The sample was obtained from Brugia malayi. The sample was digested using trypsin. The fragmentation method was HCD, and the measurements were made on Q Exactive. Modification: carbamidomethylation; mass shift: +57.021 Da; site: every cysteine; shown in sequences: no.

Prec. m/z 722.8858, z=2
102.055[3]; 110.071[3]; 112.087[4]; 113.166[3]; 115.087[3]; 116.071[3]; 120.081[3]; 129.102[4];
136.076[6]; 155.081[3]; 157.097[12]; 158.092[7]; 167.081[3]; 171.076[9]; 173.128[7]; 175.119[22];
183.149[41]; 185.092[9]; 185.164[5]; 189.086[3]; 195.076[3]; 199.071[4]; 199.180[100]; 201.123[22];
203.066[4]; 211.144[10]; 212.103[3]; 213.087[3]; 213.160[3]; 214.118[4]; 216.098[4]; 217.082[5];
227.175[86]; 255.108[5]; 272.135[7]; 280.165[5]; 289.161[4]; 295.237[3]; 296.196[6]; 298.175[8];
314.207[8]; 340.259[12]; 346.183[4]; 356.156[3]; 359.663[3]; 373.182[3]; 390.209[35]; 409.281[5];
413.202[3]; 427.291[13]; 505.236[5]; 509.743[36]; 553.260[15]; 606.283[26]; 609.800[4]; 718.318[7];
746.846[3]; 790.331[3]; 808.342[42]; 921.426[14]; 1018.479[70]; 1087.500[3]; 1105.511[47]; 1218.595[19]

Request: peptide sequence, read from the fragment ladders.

Since the precursor at m/z 722.8858 has charge 2+, its neutral mass is 1443.757 Da.

y ions in order from the C-terminus, measured from water plus a proton (19.018):
y1 175.119: +156.101 = R
y2 289.161: +114.042 = N
y3 390.209: +101.048 = T
y4 505.236: +115.027 = D
y5 606.283: +101.047 = T
y7 808.342: +202.059 = a gap (could be A + M, or D + S, in either order)
y8 921.426: +113.084 = L/I
y9 1018.479: +97.053 = P
y10 1105.511: +87.032 = S
y11 1218.595: +113.084 = L/I
Whole peptide (MH+) minus the last y ion: 226.17 = a gap consistent with L/I + L/I

Starting from a proton (1.007), the b series reads from the N-terminus:
b2 227.175: +226.168 = a gap consistent with L/I + L/I
b3 340.259: +113.084 = L/I
b4 427.291: +87.032 = S

Result: <gap 226.168>LSPL<gap 202.059>TDTNR, incomplete where a mass is shown. I and L are not distinguished.

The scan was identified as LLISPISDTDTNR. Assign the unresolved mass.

Gap 226.168 -> LL (226.168)
Gap 202.059 -> SD (202.059)
Whole peptide: calculated 1443.757 Da, measured 1443.757.

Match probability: 99%
Annotated peaks: R-NH3 immonium at 112.09, int. SP-CO at 157.10, y_1-NH3 at 158.09, int. SP-H2O at 167.08, int. IS-CO at 173.13, y_1 at 175.12, int. PI-CO at 183.15, int. SP at 185.09, int. DT-CO at 189.09, int. DT-H2O at 199.07, a_2 at 199.18, int. IS at 201.12, int. SD at 203.07, int. PI at 211.14, int. TN at 216.10, int. DT at 217.08, b_2 at 227.18, y_2-NH3 at 272.14, int. ISP-H2O at 280.17, y_2 at 289.16, int. LIS-H2O at 296.20, int. ISP at 298.18, int. LIS at 314.21, b_3 at 340.26, y_3-NH3 at 373.18, y_3 at 390.21, b_4-H2O at 409.28, int. PISD at 413.20, b_4 at 427.29, y_4 at 505.24, y_9²⁺ at 509.74, y_10²⁺ at 553.26, y_5 at 606.28, y_11²⁺ at 609.80, y_7-H2O at 790.33, y_7 at 808.34, y_8 at 921.43, y_9 at 1018.48, y_10-H2O at 1087.50, y_10 at 1105.51, y_11 at 1218.60